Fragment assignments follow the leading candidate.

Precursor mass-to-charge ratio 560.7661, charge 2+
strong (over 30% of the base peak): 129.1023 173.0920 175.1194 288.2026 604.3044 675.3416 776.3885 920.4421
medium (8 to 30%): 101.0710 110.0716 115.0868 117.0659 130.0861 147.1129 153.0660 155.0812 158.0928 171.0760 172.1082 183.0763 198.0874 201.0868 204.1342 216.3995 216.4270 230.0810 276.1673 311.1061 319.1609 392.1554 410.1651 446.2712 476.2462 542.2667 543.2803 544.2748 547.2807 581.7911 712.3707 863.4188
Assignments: {"y(1)": 175.1194, "y(2)": 276.1673, "y(4)": 476.2462, "y(5)": 547.2807, "y(6)": 604.3044, "y(7)": 675.3416, "y(8)": 776.3885, "y(9)": 863.4188, "y(10)": 920.4421, "b(2)": 201.0868, "y(1)-NH3": 158.0928, "b(2)-H2O": 183.0763, "a(2)": 173.0920}
Top hit: EAGSTAGAAETR (confidence 99%)
PTMs: none | Monoisotopic mass: 1119.5156 Da | Matched intensity: 46% | From protein: Paralemmin-1 (PALM, O75781) | Species: Homo sapiens | Specificity: one end was not made by the enzyme

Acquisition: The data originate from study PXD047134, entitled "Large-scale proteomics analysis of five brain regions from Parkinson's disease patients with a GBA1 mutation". This sample is of Homo sapiens origin. The peptides result from digestion with trypsin. MS2 spectra: HCD, acquired on Q Exactive HF.